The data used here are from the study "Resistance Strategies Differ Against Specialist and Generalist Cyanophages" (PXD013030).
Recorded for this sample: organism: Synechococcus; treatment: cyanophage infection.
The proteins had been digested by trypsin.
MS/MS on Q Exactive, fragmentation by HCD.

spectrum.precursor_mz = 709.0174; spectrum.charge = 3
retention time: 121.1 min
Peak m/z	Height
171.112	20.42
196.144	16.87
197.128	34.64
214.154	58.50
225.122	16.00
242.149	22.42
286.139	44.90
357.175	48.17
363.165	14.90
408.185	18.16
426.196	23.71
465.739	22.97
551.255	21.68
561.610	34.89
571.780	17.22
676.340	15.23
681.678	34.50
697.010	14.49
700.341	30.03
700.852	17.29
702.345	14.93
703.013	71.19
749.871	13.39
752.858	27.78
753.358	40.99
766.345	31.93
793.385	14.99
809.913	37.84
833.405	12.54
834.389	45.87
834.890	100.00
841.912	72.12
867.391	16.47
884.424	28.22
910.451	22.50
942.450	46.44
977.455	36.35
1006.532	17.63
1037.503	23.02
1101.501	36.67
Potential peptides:
* QLGGSPSVALNPHTPM[Oxidation]EM[Oxidation]VK (prob. 0.90)
PTMs: oxidation on M16 and oxidation on M18
Error: -1.9 ppm
Explained intensity: 50%
Cleavages seen: 8 of 19
Neutral mass: 2124.030 Da
Order not shown by the fragments: Q1-L2, G3-S5, A9-N11, P12-H13, P15-K20
Interpreted peaks: internal LG = 171.112, a2 = 214.154, b2-NH3 = 225.122, b2 = 242.149, b5-NH3 = 426.196, y9²⁺ = 551.255, y12²⁺ = 700.341, y6-CH4SO = 702.345, p-H2O³⁺ = 703.013, y13²⁺ = 749.871, y6 = 766.345, y14²⁺ = 793.385, y15-CH4SO²⁺ = 809.913, y15-NH3²⁺ = 833.405, y15²⁺ = 841.912, y7 = 867.391, y18-CH4SO²⁺ = 910.451, y18²⁺ = 942.450, b11-H2O = 1006.532, y9-CH4SO = 1037.503, y9 = 1101.501